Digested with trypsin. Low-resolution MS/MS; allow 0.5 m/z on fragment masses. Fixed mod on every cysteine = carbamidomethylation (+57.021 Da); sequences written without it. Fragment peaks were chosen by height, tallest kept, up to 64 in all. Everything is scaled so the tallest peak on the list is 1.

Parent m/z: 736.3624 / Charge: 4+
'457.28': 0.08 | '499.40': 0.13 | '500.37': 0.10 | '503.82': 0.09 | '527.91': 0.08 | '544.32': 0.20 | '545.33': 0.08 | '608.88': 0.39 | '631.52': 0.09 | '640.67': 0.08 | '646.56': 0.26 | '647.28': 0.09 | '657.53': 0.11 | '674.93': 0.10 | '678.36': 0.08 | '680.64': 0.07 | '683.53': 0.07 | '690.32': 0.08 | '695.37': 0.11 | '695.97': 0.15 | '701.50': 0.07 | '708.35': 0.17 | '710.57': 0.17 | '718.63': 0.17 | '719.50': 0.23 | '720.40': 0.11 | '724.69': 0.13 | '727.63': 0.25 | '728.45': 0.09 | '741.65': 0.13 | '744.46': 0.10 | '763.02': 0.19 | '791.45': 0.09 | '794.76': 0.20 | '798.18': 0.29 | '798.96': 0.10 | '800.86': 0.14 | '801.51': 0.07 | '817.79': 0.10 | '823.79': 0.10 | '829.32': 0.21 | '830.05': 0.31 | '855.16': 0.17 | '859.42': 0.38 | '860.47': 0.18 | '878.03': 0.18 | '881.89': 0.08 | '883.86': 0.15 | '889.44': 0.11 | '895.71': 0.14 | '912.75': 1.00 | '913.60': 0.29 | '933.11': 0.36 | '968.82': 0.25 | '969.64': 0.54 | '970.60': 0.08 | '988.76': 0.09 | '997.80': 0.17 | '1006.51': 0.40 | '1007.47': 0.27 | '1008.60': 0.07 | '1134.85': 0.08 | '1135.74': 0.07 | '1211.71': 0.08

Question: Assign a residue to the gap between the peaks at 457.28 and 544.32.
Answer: Between the peaks lies a gap of 87.04, matching serine (S), for which the residue mass is 87.03.

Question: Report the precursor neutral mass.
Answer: The expression (m/z − 1.00728) × 4 evaluates to 2941.420 Da.

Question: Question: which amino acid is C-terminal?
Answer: That is lysine (K).

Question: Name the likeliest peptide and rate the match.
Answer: SSHPIATPVHNPDQINDLFDSISYFK (very strong)

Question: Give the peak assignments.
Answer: 457.28 (y(3)+), 503.82 (y(8)++), 544.32 (y(4)+), 545.33 (y(4)+ M+1), 608.88 (b(17)+++), 646.56 (b(18)+++), 657.53 (y(5)+), 674.93 (y(11)++), 741.65 (b(14)++), 744.46 (y(6)+), 791.45 (b(8)+), 798.18 (b(15)++), 855.16 (b(16)++), 859.42 (y(7)+), 860.47 (y(7)+ M+1), 912.75 (b(17)++), 933.11 (b(25)+++), 1006.51 (y(8)+), 1007.47 (y(8)+ M+1)